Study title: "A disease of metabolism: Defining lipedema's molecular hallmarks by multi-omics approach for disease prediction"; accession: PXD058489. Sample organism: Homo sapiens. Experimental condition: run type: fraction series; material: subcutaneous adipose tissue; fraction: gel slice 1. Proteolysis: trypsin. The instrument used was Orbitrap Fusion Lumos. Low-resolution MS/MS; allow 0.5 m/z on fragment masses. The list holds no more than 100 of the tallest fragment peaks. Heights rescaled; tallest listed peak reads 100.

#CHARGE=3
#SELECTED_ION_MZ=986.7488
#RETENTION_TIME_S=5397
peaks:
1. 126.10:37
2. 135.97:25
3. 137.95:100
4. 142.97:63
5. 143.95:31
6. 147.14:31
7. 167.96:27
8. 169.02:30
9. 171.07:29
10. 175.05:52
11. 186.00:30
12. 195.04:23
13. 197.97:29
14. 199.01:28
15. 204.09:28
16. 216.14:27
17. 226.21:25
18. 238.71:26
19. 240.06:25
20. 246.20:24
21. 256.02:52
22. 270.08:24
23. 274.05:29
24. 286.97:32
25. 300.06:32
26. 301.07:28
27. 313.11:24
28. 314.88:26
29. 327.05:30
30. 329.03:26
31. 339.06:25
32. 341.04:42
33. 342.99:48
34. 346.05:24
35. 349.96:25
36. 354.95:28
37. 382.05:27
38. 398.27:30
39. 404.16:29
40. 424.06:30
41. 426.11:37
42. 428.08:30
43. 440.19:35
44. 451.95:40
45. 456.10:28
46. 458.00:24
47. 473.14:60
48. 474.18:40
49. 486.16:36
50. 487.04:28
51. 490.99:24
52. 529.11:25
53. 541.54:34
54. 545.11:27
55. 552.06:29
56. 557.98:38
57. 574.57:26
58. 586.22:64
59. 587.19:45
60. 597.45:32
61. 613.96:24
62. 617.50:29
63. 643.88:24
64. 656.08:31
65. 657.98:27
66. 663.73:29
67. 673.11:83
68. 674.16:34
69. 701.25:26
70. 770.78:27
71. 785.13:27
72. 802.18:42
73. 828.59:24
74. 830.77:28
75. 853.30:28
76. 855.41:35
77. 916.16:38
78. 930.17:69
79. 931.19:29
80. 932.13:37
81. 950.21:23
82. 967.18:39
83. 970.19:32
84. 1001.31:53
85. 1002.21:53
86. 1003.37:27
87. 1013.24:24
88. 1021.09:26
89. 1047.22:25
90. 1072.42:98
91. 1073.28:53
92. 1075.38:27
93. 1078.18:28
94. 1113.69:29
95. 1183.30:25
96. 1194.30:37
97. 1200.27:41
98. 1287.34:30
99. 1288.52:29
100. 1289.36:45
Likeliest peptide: KQDDADQDMM(ox)MAGM(ox)ASQAAQEAEINAR
Confidence: 0.45
Runners-up: KQDDADQDMM(ox)M(ox)AGMASQAAQEAEINAR - 0.30; KQDDADQDM(ox)MMAGM(ox)ASQAAQEAEINAR - 0.10; KQDDADQDM(ox)MM(ox)AGMASQAAQEAEINAR - 0.10
Source protein: Laminin subunit gamma-1 (LAMC1, P11047) | Position in protein: 1478-1504 | Species: Homo sapiens | Neutral mass: 2957.225 Da
Peak identities, assuming the first: 175.05 [y1] | 246.20 [y2] | 473.14 [y4] | 802.18 [y7] | 930.17 [y8] | 1001.31 [y9] | 1072.42 [y10] | 1200.27 [y11] | 1287.34 [y12] | 557.98 [b5] | 916.16 [b8] | 1047.22 [b9] | 1194.30 [b10] | 597.45 [b10++] | 456.10 [y4-NH3] | 785.13 [y7-NH3] | 1183.30 [y11-NH3] | 354.95 [b3-NH3] | 673.11 [y6 or b6] | 931.19 [y8 isotope] | 1073.28 [y10 isotope] | 1288.52 [y12 isotope]